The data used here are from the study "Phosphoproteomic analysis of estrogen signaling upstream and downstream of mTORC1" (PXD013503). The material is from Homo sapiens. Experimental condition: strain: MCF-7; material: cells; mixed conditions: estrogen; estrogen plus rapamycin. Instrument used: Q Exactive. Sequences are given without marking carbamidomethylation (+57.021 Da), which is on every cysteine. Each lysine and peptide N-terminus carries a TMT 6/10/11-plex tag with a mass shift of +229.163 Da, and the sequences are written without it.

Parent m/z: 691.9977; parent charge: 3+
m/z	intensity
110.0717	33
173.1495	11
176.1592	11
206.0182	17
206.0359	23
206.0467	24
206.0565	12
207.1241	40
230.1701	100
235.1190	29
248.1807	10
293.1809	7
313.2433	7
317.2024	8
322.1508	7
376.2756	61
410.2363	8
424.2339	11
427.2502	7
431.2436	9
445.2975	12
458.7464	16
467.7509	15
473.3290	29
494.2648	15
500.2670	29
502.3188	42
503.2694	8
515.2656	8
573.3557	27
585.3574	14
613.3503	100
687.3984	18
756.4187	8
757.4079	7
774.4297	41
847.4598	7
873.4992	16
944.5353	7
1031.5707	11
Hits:
1. SNS(+79.97)LPHSAVSNAGS(+79.97)K	99%
Calculated monoisotopic mass: 2072.9699 Da | Precursor error: +0.7 ppm | Bonds covered: 3 of 14 | Order taken from the database: S3-S14
Identified fragments: 110.0717 immonium H | 207.1241 int. PH-CO | 230.1701 tag ion | 235.1190 int. PH | 317.2024 b1 | 322.1508 int. PHS | 376.2756 y1 | 424.2339 b6-H3PO4++ | 431.2436 b2 | 445.2975 y2-H3PO4 | 467.7509 b7-H3PO4++ | 500.2670 b3-H3PO4 | 502.3188 y3-H3PO4 | 503.2694 b8-H3PO4++ | 573.3557 y4-H3PO4 | 613.3503 b4-H3PO4 | 687.3984 y5-H3PO4 | 774.4297 y6-H3PO4 | 847.4598 b6-H3PO4 | 873.4992 y7-H3PO4 | 944.5353 y8-H3PO4 | 1031.5707 y9-H3PO4